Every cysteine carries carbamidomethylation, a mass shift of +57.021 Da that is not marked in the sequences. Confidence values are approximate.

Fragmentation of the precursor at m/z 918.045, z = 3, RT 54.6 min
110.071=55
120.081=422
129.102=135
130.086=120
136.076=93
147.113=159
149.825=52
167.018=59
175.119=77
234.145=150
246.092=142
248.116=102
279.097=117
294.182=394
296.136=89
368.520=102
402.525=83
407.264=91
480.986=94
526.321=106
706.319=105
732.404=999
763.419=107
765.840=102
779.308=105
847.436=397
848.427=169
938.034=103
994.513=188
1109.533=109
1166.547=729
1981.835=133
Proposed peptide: YDSGQDLDEEGMNMGDFDPNNIFK selected as M+1, 0.90
PTMs: none; Elemental formula: C116H167N29O45S2; Theoretical neutral mass: 2750.1112 Da; Share of listed intensity explained: 68%; Bond coverage: 9 of 23; Taxon: Homo sapiens; Order not shown by the fragments: Y1-D2, S3-M12, N13-M14, D16-F17, P19-N21
Ion assignments:
y1 147.113
y2 294.182
y3 407.264
y6 732.404
y7 847.436
y9 1109.533
y10 1166.547
y12++ 706.319
b2 279.097
y1-H2O 129.102
y1-NH3 130.086
int(MN) 246.092
F immonium 120.081
Y immonium 136.076

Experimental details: The sample is from Homo sapiens. Proteins were proteolysed with trypsin. The technique used to fragment the peptides was HCD.